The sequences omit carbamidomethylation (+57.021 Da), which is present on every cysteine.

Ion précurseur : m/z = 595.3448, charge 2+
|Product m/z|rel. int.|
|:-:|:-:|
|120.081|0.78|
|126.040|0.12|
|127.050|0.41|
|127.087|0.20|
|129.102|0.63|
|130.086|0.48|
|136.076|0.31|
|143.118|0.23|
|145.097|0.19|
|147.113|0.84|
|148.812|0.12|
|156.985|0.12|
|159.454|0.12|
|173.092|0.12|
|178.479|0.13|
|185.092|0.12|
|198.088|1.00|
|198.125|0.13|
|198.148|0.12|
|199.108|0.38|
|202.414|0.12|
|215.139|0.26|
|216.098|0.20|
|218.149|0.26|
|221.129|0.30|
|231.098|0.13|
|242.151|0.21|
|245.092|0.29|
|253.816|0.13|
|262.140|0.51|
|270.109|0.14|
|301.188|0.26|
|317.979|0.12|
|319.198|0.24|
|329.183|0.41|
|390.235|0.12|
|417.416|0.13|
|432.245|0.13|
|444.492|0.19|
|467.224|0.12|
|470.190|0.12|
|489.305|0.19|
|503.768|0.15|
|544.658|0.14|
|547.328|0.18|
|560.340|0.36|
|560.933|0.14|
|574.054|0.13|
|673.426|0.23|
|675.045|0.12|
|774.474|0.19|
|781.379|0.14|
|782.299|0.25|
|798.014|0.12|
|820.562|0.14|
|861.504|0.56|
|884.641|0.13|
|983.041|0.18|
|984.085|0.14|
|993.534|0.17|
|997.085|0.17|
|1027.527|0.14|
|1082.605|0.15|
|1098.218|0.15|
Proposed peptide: [+43.0058]-TALSTIAVATAK (0.99)
Monoisotopic mass: 1188.6714 Da
Precursor error: +3.1 ppm
Matched intensity: 41%
Bond coverage: 10 of 11
Taxon: Homo sapiens
Measured neutral mass: 1188.675 Da
Annotation: y1 147.113 | y2 218.149 | y3 319.198 | y4 390.235 | y5 489.305 | y6 560.340 | y7 673.426 | y8 774.474 | y9 861.504 | b2 216.098 | b3 329.183 | y1-H2O 129.102 | y1-NH3 130.086 | b2-H2O 198.088 | a3 301.188 | int(AVA) 242.151

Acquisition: Biological source: Homo sapiens. Digestion: trypsin. These are HCD spectra.